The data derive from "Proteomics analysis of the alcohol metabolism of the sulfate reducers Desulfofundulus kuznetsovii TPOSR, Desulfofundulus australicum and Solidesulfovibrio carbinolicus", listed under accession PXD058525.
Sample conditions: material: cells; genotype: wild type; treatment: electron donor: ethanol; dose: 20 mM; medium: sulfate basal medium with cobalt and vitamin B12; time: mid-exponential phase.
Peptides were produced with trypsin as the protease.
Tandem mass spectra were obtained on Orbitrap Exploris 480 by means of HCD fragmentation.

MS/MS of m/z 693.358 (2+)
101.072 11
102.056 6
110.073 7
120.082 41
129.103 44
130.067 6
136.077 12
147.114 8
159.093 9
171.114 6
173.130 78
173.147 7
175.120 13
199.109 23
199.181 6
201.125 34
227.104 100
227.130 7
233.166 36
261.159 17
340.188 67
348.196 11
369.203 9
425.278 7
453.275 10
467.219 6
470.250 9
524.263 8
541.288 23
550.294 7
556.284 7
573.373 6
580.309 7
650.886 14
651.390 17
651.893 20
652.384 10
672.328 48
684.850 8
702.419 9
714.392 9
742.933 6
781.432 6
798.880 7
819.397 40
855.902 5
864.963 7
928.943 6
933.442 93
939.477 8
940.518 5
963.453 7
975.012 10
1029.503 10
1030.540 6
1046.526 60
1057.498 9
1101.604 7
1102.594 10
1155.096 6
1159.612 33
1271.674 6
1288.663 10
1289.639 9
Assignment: PEIINFMATHGR (almost certain, 99%)
Modifications: none
Calculated mass: 1384.6922 Da
Intensity explained: 57%
Observed mass: 1384.701 Da
Peptide ends: one end was not made by the enzyme
Residues whose order the peaks leave open: H10-G11
Assigned peaks: 102.056 -> immonium E; 110.073 -> immonium H; 120.082 -> immonium F; 175.120 -> y1; 199.109 -> a2; 227.104 -> b2; 340.188 -> b3; 369.203 -> y3; 425.278 -> a4; 453.275 -> b4; 467.219 -> y8^2; 470.250 -> y4; 524.263 -> y5-17; 541.288 -> y5; 550.294 -> b5-17; 580.309 -> y10^2; 672.328 -> y6; 684.850 -> prec-17^2; 714.392 -> b6; 819.397 -> y7; 933.442 -> y8; 1029.503 -> y9-17; 1046.526 -> y9; 1159.612 -> y10; 1288.663 -> y11